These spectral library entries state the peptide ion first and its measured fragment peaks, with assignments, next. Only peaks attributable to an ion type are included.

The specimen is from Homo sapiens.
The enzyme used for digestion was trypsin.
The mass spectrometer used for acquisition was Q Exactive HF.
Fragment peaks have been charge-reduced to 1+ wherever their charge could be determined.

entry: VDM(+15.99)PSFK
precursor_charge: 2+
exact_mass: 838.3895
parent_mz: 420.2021
x: [147.113, 187.108, 215.102, 277.154, 294.182, 381.218, 388.203, 460.255, 478.265, 561.304, 625.303, 740.327]
relInt: [598, 254, 211, 178, 277, 152, 109, 136, 1000, 289, 310, 586]
ann: ["y1", "a2", "b2", "y2-NH3", "y2", "y3", "prec-CH4SO^2", "y4-H2O", "y4", "y5-CH4SO", "y5", "y6"]
How sure: almost certain

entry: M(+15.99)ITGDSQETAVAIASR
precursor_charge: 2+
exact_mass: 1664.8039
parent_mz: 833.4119
x: [158.094, 175.119, 197.128, 233.131, 261.125, 333.186, 362.175, 517.309, 687.405, 788.465, 917.491, 1132.585, 1304.626, 1405.671]
relInt: [141, 409, 183, 1000, 268, 345, 187, 379, 185, 309, 255, 365, 381, 880]
ann: ["y1-NH3", "y1", "b2-CH4SO", "a2", "b2", "y3", "b3", "y5", "y7", "y8", "y9", "y11", "y13", "y14"]
How sure: almost certain

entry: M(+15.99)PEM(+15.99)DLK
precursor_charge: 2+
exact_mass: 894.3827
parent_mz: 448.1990
x: [147.113, 181.097, 242.186, 245.095, 260.197, 310.139, 374.680, 458.260, 489.163, 522.259, 572.202, 587.303, 651.304, 684.359, 748.356]
relInt: [732, 198, 132, 98, 1000, 75, 128, 74, 141, 122, 466, 86, 101, 228, 232]
ann: ["y1", "b2-CH4SO", "y2-H2O", "b2", "y2", "b3-CH4SO", "y6^2", "y4-CH4SO", "internal-PEM(+15.99)D", "y4", "b5-CH4SO", "y5-CH4SO", "y5", "y6-CH4SO", "y6"]
How sure: almost certain